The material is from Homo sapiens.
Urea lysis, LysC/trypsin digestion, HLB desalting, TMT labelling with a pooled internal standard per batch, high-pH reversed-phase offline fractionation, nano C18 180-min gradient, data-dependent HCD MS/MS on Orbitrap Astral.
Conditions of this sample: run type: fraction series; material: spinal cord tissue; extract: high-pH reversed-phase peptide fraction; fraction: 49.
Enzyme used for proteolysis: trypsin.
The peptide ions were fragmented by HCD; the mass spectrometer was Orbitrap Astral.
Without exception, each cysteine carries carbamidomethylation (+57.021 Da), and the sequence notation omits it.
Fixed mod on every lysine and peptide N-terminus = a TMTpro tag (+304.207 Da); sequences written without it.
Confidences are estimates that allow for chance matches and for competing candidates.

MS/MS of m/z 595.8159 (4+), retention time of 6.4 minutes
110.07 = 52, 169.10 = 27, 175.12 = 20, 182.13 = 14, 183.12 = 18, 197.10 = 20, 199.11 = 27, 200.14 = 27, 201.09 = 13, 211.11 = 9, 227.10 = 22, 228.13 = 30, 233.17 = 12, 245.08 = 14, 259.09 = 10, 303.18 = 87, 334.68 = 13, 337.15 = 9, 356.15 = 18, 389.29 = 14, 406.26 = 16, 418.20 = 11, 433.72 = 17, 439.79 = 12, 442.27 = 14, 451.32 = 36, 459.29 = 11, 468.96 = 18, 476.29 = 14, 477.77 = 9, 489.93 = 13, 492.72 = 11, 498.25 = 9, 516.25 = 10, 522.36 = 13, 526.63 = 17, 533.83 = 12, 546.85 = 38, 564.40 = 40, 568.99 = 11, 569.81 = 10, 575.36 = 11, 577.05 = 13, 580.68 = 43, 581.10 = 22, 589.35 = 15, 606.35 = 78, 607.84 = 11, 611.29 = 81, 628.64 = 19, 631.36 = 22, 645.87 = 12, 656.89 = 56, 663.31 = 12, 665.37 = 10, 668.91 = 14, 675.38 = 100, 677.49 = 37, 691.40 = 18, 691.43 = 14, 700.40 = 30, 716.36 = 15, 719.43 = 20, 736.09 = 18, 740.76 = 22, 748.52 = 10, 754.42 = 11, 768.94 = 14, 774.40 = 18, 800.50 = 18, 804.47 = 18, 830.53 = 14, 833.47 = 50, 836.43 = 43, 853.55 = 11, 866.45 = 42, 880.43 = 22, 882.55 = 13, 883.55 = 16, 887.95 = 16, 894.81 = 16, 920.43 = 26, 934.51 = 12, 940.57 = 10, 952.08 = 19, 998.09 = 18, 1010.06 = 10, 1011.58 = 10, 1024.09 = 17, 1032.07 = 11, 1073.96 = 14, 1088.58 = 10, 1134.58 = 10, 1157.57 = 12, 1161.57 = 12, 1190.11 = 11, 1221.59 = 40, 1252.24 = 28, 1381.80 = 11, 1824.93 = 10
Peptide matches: {"TAELNVQVPEEPTHLDQR": "very strong"}
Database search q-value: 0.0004
Protein: Transport and Golgi organization protein 1 homolog (MIA3, Q5JRA6)
Location: 1071-1088
Observed mass: 2379.234 Da
Residues the ladder does not order: A2-E3, V6-V8, P9-E10, P12-T13, H14-L15
Peak annotations:
m/z 175.12: y1
m/z 303.18: y2
m/z 418.20: y3
m/z 334.68: y5^2+
m/z 866.45: y7
m/z 433.72: y7^2+
m/z 498.25: y8^2+
m/z 1221.59: y10
m/z 611.29: y10^2+
m/z 774.40: y13^2+
m/z 887.95: y15^2+
m/z 406.26: b1
m/z 606.35: b3
m/z 719.43: b4
m/z 833.47: b5
m/z 716.36: y12-NH3^2+
m/z 459.29: b2-H2O
m/z 691.43: a4
m/z 110.07: H immonium